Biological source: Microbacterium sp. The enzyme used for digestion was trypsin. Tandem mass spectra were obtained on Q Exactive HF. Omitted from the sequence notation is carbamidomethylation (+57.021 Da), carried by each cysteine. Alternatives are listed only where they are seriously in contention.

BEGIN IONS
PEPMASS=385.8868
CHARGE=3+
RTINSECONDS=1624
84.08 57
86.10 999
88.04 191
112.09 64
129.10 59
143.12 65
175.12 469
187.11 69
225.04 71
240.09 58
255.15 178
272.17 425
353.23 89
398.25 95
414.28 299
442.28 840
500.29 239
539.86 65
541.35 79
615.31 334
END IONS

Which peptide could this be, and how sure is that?
* RITAVDDLPR | 99%

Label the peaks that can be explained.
{"175.12": "y1", "272.17": "y2", "500.29": "y4", "615.31": "y5", "442.28": "b4", "541.35": "b5", "255.15": "y2-NH3", "353.23": "b3-H2O", "414.28": "a4", "86.10": "imm(L/I)", "88.04": "imm(D)", "112.09": "imm(R-NH3)"}

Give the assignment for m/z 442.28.
The signal at m/z 442.28 is annotated b4: the first 4 residues (RITA), charge 1+.

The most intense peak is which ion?
The peak at m/z 86.10 is the ion imm(L/I), which here means the immonium ion of leucine or isoleucine.